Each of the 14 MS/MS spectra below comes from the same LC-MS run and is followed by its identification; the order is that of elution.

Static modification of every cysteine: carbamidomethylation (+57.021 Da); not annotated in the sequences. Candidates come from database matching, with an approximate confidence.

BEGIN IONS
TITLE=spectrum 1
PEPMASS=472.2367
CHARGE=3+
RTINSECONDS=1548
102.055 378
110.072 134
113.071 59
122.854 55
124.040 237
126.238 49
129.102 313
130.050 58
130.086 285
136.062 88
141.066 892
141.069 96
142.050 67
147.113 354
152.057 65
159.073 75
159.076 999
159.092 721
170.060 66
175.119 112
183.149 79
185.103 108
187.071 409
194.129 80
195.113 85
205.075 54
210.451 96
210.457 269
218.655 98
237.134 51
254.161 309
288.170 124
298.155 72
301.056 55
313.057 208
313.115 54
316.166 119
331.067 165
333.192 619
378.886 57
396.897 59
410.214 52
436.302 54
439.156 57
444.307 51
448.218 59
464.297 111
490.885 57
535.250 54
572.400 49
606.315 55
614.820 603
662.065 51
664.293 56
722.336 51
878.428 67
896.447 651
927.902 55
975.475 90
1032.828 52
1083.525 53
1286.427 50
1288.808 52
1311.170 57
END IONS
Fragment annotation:
147.113: y1 +K
333.192: y2 +W
448.218: y3 +D
535.250: y4 +S
664.293: y5 +E
878.428: y7 +LT
975.475: y8 +P
614.820: y10 2+ +PR
410.214: y10 3+
187.071: b2 +GE
129.102: y1-H2O
130.086: y1-NH3
316.166: y2-NH3
159.076: a2
254.161: int PR
464.297: int PRPL
102.055: imm(E)
159.092: imm(W)
Proposed peptides:
1) GEPRPLTESDWK, probability 99%
Chemical formula: C62H95N17O21 | Theoretical neutral mass: 1413.6888 Da | Bond coverage: 8 of 11 | Source protein: Glutathione synthetase (gshB, P58578) | Order not shown by the fragments: G1-E2, P3-R4, L6-T7

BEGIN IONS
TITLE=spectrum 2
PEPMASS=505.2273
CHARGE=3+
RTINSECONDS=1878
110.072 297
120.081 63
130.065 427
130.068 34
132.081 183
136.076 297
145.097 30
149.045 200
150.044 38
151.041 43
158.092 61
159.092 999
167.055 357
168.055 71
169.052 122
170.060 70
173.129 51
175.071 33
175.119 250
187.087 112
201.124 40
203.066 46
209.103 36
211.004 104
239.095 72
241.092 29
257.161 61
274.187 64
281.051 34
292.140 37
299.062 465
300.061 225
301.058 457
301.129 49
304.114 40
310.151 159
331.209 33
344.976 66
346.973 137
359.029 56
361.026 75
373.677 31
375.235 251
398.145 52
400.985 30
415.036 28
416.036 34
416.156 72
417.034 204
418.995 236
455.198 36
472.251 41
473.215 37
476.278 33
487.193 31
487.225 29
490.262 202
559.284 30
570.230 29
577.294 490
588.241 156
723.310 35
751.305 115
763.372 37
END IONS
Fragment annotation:
175.119: y1 +R
274.187: y2 +V
375.235: y3 +T
490.262: y4 +D
577.294: y5 +S
763.372: y6 +W
310.151: b3 +TAH
473.215: b4 +Y
588.241: b5 +D
751.305: b6 +Y
570.230: b9 2+ +WSD
158.092: y1-NH3
257.161: y2-NH3
472.251: y4-H2O
559.284: y5-H2O
373.677: y6-NH3 2+
292.140: b3-H2O
145.097: a2
723.310: a6
173.129: int TV-CO
175.071: int SD-CO
201.124: int TV
203.066: int SD
209.103: int AH
301.129: int HY
304.114: int SDT
416.156: int HYD
487.193: int AHYD
110.072: imm(H)
136.076: imm(Y)
159.092: imm(W)
Proposed peptides:
1) TAHYDYWSDTVR, probability 99%
Chemical formula: C68H92N18O22 | Theoretical neutral mass: 1512.6634 Da | Bond coverage: 9 of 11 | Source protein: UPF0313 protein YgiQ (ygiQ, Q8XBS7) | Order not shown by the fragments: T1-H3

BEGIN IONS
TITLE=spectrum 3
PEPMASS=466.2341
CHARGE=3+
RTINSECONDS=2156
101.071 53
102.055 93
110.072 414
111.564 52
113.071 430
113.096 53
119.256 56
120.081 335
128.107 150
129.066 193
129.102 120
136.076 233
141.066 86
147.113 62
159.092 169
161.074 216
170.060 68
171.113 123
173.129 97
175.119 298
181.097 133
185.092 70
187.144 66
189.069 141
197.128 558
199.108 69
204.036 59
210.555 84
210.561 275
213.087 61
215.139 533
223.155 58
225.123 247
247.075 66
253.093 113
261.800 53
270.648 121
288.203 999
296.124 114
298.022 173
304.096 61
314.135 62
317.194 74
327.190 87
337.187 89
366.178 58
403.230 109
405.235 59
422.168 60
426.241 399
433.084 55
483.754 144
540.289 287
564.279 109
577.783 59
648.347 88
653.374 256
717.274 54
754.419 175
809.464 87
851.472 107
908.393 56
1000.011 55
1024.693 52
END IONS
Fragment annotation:
175.119: y1 +R
288.203: y2 +I
403.230: y3 +D
540.289: y4 +H
270.648: y4 2+
653.374: y5 +I
327.190: y5 2+
754.419: y6 +T
851.472: y7 +P
426.241: y7 2+
483.754: y8 2+ +D
577.783: y10 2+ +GM
225.123: b2-H2O
102.055: a1
215.139: a2
161.074: int GM-CO
171.113: int LG
181.097: int PT-H2O
185.092: int DP-CO
189.069: int GM
199.108: int PT
213.087: int DP
247.075: int MD
253.093: int HD
296.124: int DPT-H2O
304.096: int GMD
314.135: int DPT
366.178: int IHD
564.279: int PTIHD
110.072: imm(H)
Proposed peptides:
1) ELGMDPTIHDIR, probability 99%
Chemical formula: C59H97N17O20S | Theoretical neutral mass: 1395.6816 Da | Bond coverage: 9 of 11 | Source protein: Glycine--tRNA ligase alpha subunit (glyQ, P67026) | Order not shown by the fragments: E1-L2, G3-M4

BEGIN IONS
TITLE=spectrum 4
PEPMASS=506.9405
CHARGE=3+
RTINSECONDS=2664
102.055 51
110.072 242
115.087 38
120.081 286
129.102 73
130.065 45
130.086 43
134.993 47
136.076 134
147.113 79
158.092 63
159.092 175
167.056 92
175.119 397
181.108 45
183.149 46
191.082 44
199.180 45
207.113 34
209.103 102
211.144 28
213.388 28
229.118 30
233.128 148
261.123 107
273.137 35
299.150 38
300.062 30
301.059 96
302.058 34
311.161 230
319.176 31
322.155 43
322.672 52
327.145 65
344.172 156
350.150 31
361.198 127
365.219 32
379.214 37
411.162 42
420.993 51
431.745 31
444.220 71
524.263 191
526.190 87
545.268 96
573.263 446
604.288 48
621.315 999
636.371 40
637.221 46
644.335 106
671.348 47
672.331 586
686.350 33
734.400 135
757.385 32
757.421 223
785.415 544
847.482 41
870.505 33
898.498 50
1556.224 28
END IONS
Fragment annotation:
175.119: y1 +R
361.198: y2 +W
524.263: y3 +Y
621.315: y4 +P
311.161: y4 2+
734.400: y5 +L
847.482: y6 +I
444.220: b4
573.263: b5 +E
672.331: b6 +V
785.415: b7 +I
898.498: b8 +L
158.092: y1-NH3
344.172: y2-NH3
604.288: y4-NH3
545.268: a5
644.335: a6
757.421: a7
870.505: a8
183.149: int LP-CO
211.144: int LP
229.118: int EV
233.128: int PY-CO
261.123: int PY
322.155: int YW-CO
350.150: int YW
102.055: imm(E)
136.076: imm(Y)
159.092: imm(W)
Proposed peptides:
1) TARDEVILPYWR, probability 99%
Chemical formula: C70H107N19O19 | Theoretical neutral mass: 1517.7991 Da | Bond coverage: 8 of 11 | Source protein: Adenylosuccinate lyase (purB, P0AB89) | Order not shown by the fragments: T1-D4

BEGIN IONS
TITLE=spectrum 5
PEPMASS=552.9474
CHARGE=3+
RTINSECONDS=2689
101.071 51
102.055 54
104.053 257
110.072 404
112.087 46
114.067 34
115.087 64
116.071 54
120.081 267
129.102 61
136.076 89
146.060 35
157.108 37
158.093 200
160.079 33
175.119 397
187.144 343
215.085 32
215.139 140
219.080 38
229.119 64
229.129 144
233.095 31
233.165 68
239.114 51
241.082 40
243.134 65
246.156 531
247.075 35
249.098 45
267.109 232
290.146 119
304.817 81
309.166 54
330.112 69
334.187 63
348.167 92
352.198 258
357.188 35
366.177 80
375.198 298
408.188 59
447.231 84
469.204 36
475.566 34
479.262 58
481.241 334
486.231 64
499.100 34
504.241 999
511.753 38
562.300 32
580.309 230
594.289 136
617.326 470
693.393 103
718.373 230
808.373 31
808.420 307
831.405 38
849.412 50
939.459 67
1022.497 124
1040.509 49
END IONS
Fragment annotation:
175.119: y1 +R
246.156: y2 +A
375.198: y3 +E
504.241: y4 +E
617.326: y5 +I
309.166: y5 2+
718.373: y6 +T
849.412: y7 +M
215.139: b2 +TI
352.198: b3 +H
481.241: b4 +E
580.309: b5 +V
693.393: b6 +L
808.420: b7 +D
939.459: b8 +M
1040.509: b9 +T
157.108: y1-H2O
158.093: y1-NH3
229.129: y2-NH3
357.188: y3-H2O
486.231: y4-H2O
831.405: y7-H2O
334.187: b3-H2O
562.300: b5-H2O
1022.497: b9-H2O
511.753: b9-H2O 2+
187.144: a2
215.085: int MT-H2O
219.080: int DM-CO
229.119: int EV
233.095: int MT
239.114: int HE-CO
243.134: int IE
247.075: int DM
249.098: int HE-H2O
267.109: int HE
348.167: int HEV-H2O
366.177: int HEV
479.262: int IHEV
102.055: imm(E)
104.053: imm(M)
110.072: imm(H)
112.087: imm(R-NH3)
Proposed peptides:
1) TIHEVLDMTIEEAR, probability 99%
Chemical formula: C70H117N19O25S | Theoretical neutral mass: 1655.8189 Da | Bond coverage: 12 of 13 | Source protein: UvrABC system protein A (uvrA, Q8X5U9) | Order not shown by the fragments: T1-I2

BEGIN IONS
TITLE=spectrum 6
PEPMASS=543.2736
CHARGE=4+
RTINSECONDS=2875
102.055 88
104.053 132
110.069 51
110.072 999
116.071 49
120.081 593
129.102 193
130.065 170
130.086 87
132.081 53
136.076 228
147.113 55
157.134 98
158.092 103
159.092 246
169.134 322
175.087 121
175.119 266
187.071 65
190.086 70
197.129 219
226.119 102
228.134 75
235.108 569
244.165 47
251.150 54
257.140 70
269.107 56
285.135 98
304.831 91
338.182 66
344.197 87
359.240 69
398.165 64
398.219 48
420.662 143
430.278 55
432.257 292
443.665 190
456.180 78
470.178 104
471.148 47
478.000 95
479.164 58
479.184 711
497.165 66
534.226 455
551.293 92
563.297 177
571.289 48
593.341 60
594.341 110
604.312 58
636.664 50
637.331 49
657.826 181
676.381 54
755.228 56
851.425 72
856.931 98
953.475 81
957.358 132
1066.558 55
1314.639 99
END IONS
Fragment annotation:
175.119: y1 +R
359.240: y3 +LA
430.278: y4 +A
593.341: y5 +Y
851.425: y7 +EE
1314.639: y11
657.826: y11 2+
571.289: y14 3+ +FLH
604.312: y15 3+ +V
636.664: y16 3+ +P
158.092: y1-NH3
235.108: a2
344.197: int FPV
398.219: int FLH
594.341: int PVFLH
102.055: imm(E)
110.072: imm(H)
120.081: imm(F)
136.076: imm(Y)
Proposed peptides:
1) DFPVFLHPQTHEEYALAR, probability 99%
Chemical formula: C101H144N26O28 | Theoretical neutral mass: 2169.0643 Da | Bond coverage: 9 of 17 | Source protein: Multifunctional CCA protein (cca, Q8XBL4) | Order not shown by the fragments: D1-F2, F5-H7, P8-H11, L16-A17

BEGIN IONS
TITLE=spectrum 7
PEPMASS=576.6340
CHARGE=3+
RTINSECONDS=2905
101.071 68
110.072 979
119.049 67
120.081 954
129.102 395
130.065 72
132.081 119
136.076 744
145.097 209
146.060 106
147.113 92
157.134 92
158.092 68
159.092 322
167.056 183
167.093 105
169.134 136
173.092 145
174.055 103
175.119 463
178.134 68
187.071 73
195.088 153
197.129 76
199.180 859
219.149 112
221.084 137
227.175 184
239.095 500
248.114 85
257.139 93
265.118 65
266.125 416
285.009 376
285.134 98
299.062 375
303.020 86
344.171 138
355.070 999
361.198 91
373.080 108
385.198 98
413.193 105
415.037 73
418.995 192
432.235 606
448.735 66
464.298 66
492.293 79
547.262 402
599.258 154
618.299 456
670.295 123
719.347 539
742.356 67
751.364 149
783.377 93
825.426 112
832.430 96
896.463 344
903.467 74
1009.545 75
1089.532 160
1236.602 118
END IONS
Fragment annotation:
175.119: y1 +R
361.198: y2 +W
432.235: y3 +A
547.262: y4 +D
618.299: y5 +A
719.347: y6 +T
832.430: y7 +L
903.467: y8 +A
1089.532: y10 +GE
1236.602: y11 +F
751.364: y14 2+ +AGH
227.175: b2 +LI
492.293: b5 +AGH
825.426: b8 +FGE
896.463: b9 +A
448.735: b9 2+
1009.545: b10 +L
158.092: y1-NH3
344.171: y2-NH3
742.356: y14-H2O 2+
199.180: a2
464.298: a5
145.097: int TA-CO
167.093: int GH-CO
173.092: int TA
187.071: int GE
195.088: int GH
257.139: int HF-CO
266.125: int AGH
285.134: int HF
413.193: int AGHF
110.072: imm(H)
120.081: imm(F)
159.092: imm(W)
Proposed peptides:
1) LIAGHFGEALTADAWR, probability 99%
Chemical formula: C79H118N22O22 | Theoretical neutral mass: 1726.8791 Da | Bond coverage: 11 of 15 | Source protein: Putrescine export system ATP-binding protein SapF (sapF, P0AAH8) | Order not shown by the fragments: A3-H5, G7-E8

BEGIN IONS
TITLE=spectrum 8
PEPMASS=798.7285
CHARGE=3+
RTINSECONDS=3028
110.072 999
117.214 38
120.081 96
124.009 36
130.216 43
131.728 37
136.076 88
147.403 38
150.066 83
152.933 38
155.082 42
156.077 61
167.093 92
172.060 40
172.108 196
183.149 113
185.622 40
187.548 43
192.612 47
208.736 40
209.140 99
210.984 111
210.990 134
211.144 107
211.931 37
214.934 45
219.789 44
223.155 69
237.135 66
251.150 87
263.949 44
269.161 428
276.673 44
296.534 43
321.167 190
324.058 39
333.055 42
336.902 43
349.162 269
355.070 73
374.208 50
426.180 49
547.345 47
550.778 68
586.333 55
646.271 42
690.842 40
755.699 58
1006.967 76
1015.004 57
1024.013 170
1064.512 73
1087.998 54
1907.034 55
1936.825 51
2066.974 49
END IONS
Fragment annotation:
269.161: y2 +HL
586.333: y5 +GFI
550.778: y9 2+
155.082: b2 +GP
349.162: b4 +GH
1006.967: b19 2+
251.150: y2-H2O
321.167: a4
183.149: int PL-CO
209.140: int VH-CO
211.144: int PL
237.135: int VH
374.208: int PLY
110.072: imm(H)
120.081: imm(F)
136.076: imm(Y)
Proposed peptides:
1) GPGHPLYM(+15.99)TGPAVHVYDGFIHL, probability 90%
Chemical formula: C112H160N28O29S | Theoretical neutral mass: 2393.1627 Da | Bond coverage: 6 of 21 | Source protein: Diaminopimelate epimerase (dapF, P0A6K2) | Order not shown by the fragments: G1-P2, G3-H4, P5-V13, H14-D17, G18-F19, H21-L22

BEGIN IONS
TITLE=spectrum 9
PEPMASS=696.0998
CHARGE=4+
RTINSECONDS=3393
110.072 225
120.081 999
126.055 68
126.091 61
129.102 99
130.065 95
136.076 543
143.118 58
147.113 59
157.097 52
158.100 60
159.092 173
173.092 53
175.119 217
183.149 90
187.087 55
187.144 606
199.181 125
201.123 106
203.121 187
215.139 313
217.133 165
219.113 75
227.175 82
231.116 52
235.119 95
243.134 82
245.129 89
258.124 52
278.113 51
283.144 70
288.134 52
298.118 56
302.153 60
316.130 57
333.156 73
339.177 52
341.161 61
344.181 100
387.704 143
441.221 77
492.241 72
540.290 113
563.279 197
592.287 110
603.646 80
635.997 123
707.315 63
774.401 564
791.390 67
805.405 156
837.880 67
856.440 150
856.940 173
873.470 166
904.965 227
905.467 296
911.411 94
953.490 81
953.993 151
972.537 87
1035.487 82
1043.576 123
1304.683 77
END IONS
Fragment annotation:
175.119: y1 +R
441.221: y3 +HE
540.290: y4 +V
339.177: y5 2+ +H
774.401: y6 +P
387.704: y6 2+
873.470: y7 +V
972.537: y8 +V
1043.576: y9 +A
1304.683: y11 +NF
856.440: y14 2+ +PFY
904.965: y15 2+ +P
603.646: y15 3+
953.490: y16 2+ +P
635.997: y16 3+
215.139: b2 +TL
344.181: b3 +E
187.144: a2
173.092: int AT
217.133: int PF-CO
219.113: int FA
235.119: int PH
243.134: int LE
245.129: int PF
258.124: int WA
278.113: int YN
288.134: int EW-CO
298.118: int EW-H2O
316.130: int EW
333.156: int NFA
110.072: imm(H)
120.081: imm(F)
136.076: imm(Y)
159.092: imm(W)
856.940: y14 2+ M+1
905.467: y15 2+ M+1
953.993: y16 2+ M+1
Proposed peptides:
1) TLEWATSSPPPFYNFAVVPHVHER, probability 99%
Chemical formula: C131H185N33O35 | Theoretical neutral mass: 2780.3711 Da | Bond coverage: 14 of 23 | Source protein: Cytochrome bo(3) ubiquinol oxidase subunit 1 (cyoB, P0ABJ0) | Order not shown by the fragments: T1-L2, W4-S8, P11-Y13, N14-F15, H22-E23

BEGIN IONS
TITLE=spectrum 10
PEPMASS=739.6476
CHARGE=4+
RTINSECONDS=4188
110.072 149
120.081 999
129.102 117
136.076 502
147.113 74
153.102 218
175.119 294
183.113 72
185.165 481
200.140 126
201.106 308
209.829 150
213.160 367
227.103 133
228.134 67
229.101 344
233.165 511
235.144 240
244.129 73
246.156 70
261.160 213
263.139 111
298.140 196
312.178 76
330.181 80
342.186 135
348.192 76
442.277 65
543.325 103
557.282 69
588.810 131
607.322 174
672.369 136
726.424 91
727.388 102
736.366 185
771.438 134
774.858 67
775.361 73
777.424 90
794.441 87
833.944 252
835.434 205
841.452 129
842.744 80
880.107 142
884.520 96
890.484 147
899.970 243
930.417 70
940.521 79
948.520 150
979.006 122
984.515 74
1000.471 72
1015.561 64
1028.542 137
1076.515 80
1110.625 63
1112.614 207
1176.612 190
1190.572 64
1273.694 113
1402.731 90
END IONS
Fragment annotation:
175.119: y1 +R
246.156: y2 +A
607.322: y5 +TLM(+15.99)
736.366: y6 +E
835.434: y7 +V
948.520: y8 +L
1176.612: y10 +PM
588.810: y10 2+
213.160: b2 +IV
984.515: b8
557.282: b9 2+ +E
727.388: b13 2+
833.944: b15 2+ +VN
890.484: b16 2+ +I
442.277: y4-CH4SO
543.325: y5-CH4SO
672.369: y6-CH4SO
771.438: y7-CH4SO
884.520: y8-CH4SO
1015.561: y9-CH4SO
1112.614: y10-CH4SO
185.165: a2
228.134: int AGV
342.186: int IPM
110.072: imm(H)
136.076: imm(Y)
Proposed peptides:
1) IVVDKEHYEVIAGVNIPMLVETLM(+15.99)AR, probability 90%
Chemical formula: C132H219N33O39S2 | Theoretical neutral mass: 2954.5609 Da | Bond coverage: 12 of 25 | Source protein: PTS system mannose-specific EIIAB component (manX, P69799) | Order not shown by the fragments: I1-V2, V3-Y8, V10-G13, V14-N15, P17-M18, T22-M24
Probable second peptide in the scan: KDPPFDTEFIYATYILER/3 at m/z 740.04, with b2 244.129, y6 794.441, b8 930.417, y8 1028.542, b10 1190.572

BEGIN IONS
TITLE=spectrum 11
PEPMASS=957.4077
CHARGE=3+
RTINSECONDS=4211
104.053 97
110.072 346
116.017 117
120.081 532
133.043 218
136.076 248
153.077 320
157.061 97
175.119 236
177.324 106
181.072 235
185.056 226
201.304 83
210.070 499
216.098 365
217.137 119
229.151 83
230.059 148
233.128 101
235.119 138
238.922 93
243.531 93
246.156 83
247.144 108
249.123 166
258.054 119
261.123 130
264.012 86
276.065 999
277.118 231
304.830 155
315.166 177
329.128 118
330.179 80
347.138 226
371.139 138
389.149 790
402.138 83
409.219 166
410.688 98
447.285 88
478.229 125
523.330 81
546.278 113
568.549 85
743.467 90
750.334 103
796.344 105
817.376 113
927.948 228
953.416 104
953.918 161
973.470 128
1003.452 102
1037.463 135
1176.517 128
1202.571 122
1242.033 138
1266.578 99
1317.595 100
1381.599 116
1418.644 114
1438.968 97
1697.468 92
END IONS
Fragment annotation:
175.119: y1 +R
246.156: y2 +A
409.219: y3 +Y
546.278: y4 +H
750.334: y6 +GM(+15.99)
1037.463: y9 +GVM
1266.578: y11 +TQ
1381.599: y12 +D
953.416: y16 2+
276.065: b2 +CD
389.149: b3 +L
817.376: y7-CH4SO
973.470: y9-CH4SO
1202.571: y11-CH4SO
1317.595: y12-CH4SO
1418.644: y13-CH4SO
258.054: b2-H2O
371.139: b3-H2O
133.043: a1
216.098: int TN
247.144: int VF
249.123: int FT
277.118: int FE
329.128: int MTN-H2O
347.138: int MTN
104.053: imm(M)
110.072: imm(H)
120.081: imm(F)
136.076: imm(Y)
953.918: y16 2+ M+1
Proposed peptides:
1) CDLMTNMVFEFTDTQGVMGM(+15.99)HYAR, probability 85%
2) CDLMTNMVFEFTDTQGVM(+15.99)GMHYAR, probability 5%
Chemical formula: C121H184N32O39S5 | Theoretical neutral mass: 2869.2002 Da | Bond coverage: 11 of 23 | Source protein: Glycine--tRNA ligase beta subunit (glyS, P67031) | Order not shown by the fragments: C1-D2, M4-V8, F9-T12, T14-Q15, G16-M18, G19-M20

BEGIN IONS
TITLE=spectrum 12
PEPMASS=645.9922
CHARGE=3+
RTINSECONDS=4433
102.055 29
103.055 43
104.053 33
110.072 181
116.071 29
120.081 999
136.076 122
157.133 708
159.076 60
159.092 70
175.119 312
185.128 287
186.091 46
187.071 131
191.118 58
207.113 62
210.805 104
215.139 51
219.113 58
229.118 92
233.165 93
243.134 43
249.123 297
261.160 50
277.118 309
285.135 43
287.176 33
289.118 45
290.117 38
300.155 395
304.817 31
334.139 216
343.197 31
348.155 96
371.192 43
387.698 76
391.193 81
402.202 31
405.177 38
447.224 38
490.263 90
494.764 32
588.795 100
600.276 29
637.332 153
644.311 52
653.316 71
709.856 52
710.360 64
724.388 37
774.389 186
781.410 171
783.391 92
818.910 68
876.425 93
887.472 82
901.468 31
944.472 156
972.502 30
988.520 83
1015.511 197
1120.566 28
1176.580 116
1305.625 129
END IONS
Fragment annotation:
175.119: y1 +R
391.193: y3 +TD
490.263: y4 +V
637.332: y5 +F
774.389: y6 +H
387.698: y6 2+
887.472: y7 +L
988.520: y8 +T
494.764: y8 2+
1176.580: y10 +GM
588.795: y10 2+
1305.625: y11 +E
653.316: y11 2+
709.856: y12 2+ +I
783.391: y13 2+ +F
818.910: y14 2+ +A
876.425: y15 2+ +D
185.128: b2 +AL
300.155: b3 +D
371.192: b4 +A
644.311: y11-H2O 2+
157.133: a2
343.197: a4
159.076: int DA-CO
187.071: int DA
191.118: int AF-CO
215.139: int TL
219.113: int AF
229.118: int LD
233.165: int FI-CO
243.134: int IE
261.160: int FI
285.135: int HF
290.117: int GMT
334.139: int DAF
447.224: int LDAF
102.055: imm(E)
104.053: imm(M)
110.072: imm(H)
120.081: imm(F)
710.360: y12 2+ M+1
Proposed peptides:
1) ALDAFIEGMTLHFVTDR, probability 99%
Chemical formula: C87H134N22O26S | Theoretical neutral mass: 1934.9560 Da | Bond coverage: 13 of 16 | Source protein: HTH-type transcriptional regulator RcdA (rcdA, P75811) | Order not shown by the fragments: A1-L2, G8-M9, T15-D16

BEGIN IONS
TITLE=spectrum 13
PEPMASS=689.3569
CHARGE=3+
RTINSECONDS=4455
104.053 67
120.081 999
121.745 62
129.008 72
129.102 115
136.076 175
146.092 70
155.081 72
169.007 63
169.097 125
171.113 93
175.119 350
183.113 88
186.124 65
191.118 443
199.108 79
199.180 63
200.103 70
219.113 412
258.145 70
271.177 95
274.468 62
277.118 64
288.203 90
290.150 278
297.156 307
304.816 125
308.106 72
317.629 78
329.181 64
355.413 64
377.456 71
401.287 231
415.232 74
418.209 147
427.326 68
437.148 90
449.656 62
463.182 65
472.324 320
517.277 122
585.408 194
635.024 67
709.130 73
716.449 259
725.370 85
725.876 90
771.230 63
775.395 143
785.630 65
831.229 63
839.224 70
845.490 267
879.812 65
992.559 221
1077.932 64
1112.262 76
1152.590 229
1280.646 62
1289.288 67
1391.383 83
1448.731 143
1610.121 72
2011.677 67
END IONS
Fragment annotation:
175.119: y1 +R
288.203: y2 +I
401.287: y3 +L
472.324: y4 +A
585.408: y5 +L
716.449: y6 +M
845.490: y7 +E
992.559: y8 +F
1152.590: y9 +C
1280.646: y10 +Q
1448.731: y12 +PA
775.395: y13 2+ +T
219.113: b2 +AF
290.150: b3 +A
418.209: b5 +AG
517.277: b6 +V
271.177: y2-NH3
191.118: a2
169.097: int PA
171.113: int TP-CO
199.108: int TP
200.103: int AQ
258.145: int GVT
277.118: int FE
297.156: int PAQ
308.106: int CF
329.181: int AGVT
437.148: int CFE
104.053: imm(M)
120.081: imm(F)
Proposed peptides:
1) AFAAGVTPAQCFEMLALIR, probability 99%
Chemical formula: C93H148N24O25S2 | Theoretical neutral mass: 2065.0489 Da | Bond coverage: 15 of 18 | Source protein: Tryptophan synthase alpha chain (trpA, Q8X7B5) | Order not shown by the fragments: A1-F2, A4-G5, P8-A9

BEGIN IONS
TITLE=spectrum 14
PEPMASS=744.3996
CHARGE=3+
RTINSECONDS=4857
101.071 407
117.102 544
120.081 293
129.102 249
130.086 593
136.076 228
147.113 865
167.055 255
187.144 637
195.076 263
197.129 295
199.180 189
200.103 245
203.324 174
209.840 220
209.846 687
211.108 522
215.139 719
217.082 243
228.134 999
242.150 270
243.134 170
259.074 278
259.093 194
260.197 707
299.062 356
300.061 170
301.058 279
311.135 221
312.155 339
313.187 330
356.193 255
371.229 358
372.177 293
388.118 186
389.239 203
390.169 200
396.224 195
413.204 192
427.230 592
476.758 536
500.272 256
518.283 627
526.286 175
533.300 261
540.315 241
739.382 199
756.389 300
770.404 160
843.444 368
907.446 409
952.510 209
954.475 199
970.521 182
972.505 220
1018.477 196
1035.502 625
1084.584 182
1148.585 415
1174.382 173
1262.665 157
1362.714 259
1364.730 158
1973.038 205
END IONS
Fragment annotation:
147.113: y1 +K
260.197: y2 +L
389.239: y3 +E
518.283: y4 +E
907.446: y7 +M(+15.99)EI
1035.502: y8 +Q
1148.585: y9 +L
1362.714: y11 +TL
228.134: b2 +VQ
356.193: b3 +Q
427.230: b4 +A
540.315: b5 +I
756.389: b7 +DT
970.521: b9 +IT
129.102: y1-H2O
130.086: y1-NH3
371.229: y3-H2O
500.272: y4-H2O
843.444: y7-CH4SO
1018.477: y8-NH3
1084.584: y9-CH4SO
211.108: b2-NH3
952.510: b9-H2O
187.144: int TI-CO
197.129: int TI-H2O
200.103: int QA
215.139: int TI
217.082: int DT
242.150: int LQ
243.134: int EI
259.093: int EE
313.187: int QAI
372.177: int EIE
390.169: int M(+15.99)EI
101.071: imm(Q)
Proposed peptides:
1) VQQAIDTITLLQM(+15.99)EIEELK, probability 99%
Chemical formula: C97H167N23O34S | Theoretical neutral mass: 2230.1767 Da | Bond coverage: 14 of 18 | Source protein: Cell division protein ZapB (zapB, P0AF38) | Order not shown by the fragments: V1-Q2, D6-T7, M13-I15

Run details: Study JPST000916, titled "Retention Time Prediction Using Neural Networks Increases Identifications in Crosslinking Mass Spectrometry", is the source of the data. The biological source of the sample is Escherichia coli. The digestion used trypsin. The mass spectrometer was Q Exactive.